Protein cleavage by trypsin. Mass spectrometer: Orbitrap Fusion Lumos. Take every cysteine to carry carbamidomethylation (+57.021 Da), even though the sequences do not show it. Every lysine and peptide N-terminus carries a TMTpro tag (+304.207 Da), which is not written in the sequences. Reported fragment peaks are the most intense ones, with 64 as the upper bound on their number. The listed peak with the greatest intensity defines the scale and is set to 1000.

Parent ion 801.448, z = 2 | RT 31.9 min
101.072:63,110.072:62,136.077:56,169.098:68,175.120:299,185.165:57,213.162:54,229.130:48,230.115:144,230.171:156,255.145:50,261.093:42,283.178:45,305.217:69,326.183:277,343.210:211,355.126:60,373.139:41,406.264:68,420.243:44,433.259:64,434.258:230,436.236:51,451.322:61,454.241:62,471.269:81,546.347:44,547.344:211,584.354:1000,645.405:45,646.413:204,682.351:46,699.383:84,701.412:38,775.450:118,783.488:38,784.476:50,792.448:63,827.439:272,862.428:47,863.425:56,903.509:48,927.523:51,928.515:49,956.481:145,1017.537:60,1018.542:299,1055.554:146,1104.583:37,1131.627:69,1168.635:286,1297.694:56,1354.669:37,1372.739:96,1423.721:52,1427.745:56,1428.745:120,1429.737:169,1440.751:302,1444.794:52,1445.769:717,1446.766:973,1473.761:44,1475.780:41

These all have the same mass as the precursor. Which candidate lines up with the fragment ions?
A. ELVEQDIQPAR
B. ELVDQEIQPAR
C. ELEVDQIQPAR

Result: A, ELVEQDIQPAR.

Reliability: very strong, 99%
Interpreted peaks: y(1)+ = 175.120, y(3)+ = 343.210, y(4)+ = 471.269, y(5)+ = 584.354, y(6)+ = 699.383, y(7)+ = 827.439, y(8)+ = 956.481, y(9)+ = 1055.554, y(10)+ = 1168.635, b(1)+ = 434.258, b(2)+ = 547.344, b(3)+ = 646.413, b(4)+ = 775.450, b(5)+ = 903.509, b(6)+ = 1018.542, b(7)+ = 1131.627, y(2)-NH3+ = 229.130, y(3)-NH3+ = 326.183, y(4)-NH3+ = 454.241, y(6)-NH3+ = 682.351, a(1)+ = 406.264, precursor-H2O++ = 792.448, PA internal = 169.098, LV-CO internal = 185.165, LV internal = 213.162, EQD-H2O internal = 355.126, EQD internal = 373.139, Imm-Q = 101.072, intact tag = 305.217